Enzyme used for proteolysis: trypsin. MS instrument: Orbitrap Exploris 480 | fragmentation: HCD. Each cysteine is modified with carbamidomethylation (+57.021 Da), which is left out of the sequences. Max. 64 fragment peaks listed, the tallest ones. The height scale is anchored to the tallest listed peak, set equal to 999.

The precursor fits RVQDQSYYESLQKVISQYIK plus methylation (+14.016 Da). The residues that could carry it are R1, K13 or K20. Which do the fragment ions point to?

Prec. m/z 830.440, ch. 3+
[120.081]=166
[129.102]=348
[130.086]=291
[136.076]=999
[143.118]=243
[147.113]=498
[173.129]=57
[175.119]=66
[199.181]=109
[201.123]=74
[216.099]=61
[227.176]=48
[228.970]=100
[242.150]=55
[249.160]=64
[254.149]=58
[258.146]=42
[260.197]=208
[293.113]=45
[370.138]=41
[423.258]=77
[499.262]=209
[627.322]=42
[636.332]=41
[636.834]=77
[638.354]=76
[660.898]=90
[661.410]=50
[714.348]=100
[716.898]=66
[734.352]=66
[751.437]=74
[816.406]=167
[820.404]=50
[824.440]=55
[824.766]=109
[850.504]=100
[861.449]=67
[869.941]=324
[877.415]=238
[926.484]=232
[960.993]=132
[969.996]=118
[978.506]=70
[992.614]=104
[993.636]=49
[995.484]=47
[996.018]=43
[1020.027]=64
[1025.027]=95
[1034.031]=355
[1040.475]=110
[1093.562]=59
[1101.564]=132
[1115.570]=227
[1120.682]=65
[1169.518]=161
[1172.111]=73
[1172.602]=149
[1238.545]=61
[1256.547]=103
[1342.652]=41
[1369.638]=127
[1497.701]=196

Ion(s) y1 at 147.113, b14^2 at 869.941 and b17^2 at 1034.031: match for K13, no match for K20. The modification must be on K13, not on R1, to fit b4 at 499.262, b7 at 877.415 and b12 at 1497.701. Assigned site K13: RVQDQSYYESLQK(me)VISQYIK.

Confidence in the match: 90%
Annotation: 120.081 -> b2-17^2 | 129.102 -> y1-18 | 130.086 -> y1-17 | 136.076 -> Imm-Y | 147.113 -> y1 | 173.129 -> int SL-28 | 201.123 -> int SL | 216.099 -> int QS | 242.150 -> int LQ | 260.197 -> y2 | 293.113 -> int YE | 423.258 -> y3 | 499.262 -> b4 | 627.322 -> b5 | 638.354 -> y5 | 660.898 -> y11^2 | 714.348 -> b6 | 716.898 -> y12-17^2 | 751.437 -> y6 | 820.404 -> b13^2 | 824.440 -> parent-18^3 | 824.766 -> parent-17^3 | 850.504 -> y7 | 869.941 -> b14^2 | 877.415 -> b7 | 926.484 -> b15^2 | 960.993 -> b16-18^2 | 969.996 -> b16^2 | 992.614 -> y8 | 996.018 -> y16^2 | 1025.027 -> b17-18^2 | 1034.031 -> b17^2 | 1040.475 -> b8 | 1115.570 -> b18^2 | 1120.682 -> y9 | 1169.518 -> b9 | 1172.111 -> b19^2 | 1238.545 -> b10-18 | 1256.547 -> b10 | 1369.638 -> b11 | 1497.701 -> b12